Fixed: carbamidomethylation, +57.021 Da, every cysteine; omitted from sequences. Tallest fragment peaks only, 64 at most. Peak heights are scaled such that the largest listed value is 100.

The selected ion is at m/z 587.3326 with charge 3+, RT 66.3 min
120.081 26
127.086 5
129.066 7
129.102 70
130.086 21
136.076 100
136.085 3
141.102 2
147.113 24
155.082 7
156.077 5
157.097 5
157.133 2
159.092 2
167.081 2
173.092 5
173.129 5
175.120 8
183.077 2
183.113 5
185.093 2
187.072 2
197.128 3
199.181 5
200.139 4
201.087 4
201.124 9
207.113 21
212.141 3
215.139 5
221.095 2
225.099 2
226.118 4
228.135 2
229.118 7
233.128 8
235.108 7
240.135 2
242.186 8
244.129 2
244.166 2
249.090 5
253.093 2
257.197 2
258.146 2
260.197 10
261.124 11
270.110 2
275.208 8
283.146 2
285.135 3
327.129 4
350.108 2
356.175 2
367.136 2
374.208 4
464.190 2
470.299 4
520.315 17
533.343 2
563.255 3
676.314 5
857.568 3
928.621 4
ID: M[+15.9949]TAEVFHALKDILKK
Match probability: 0.90
Modifications: oxidation on M1
Chemical formula: C80H134N20O22S
Explained intensity: 33%
Precursor neutral mass: 1758.976 Da
Matched peaks: 120.081 (immonium F) | 129.102 (y1-H2O) | 130.086 (y1-NH3) | 147.113 (y1) | 185.093 (b2-CH4SO) | 221.095 (a2) | 249.090 (b2) | 257.197 (y2-H2O) | 275.208 (y2) | 533.343 (y9++) | 928.621 (y8)

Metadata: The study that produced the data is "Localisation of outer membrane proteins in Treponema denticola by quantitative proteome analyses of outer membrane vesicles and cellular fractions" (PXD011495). Organism: Treponema denticola ATCC 35405. Experimental condition: strain: ATCC 35405. Proteolysis was carried out with trypsin. Instrument used: Q Exactive. Fragmentation used: HCD.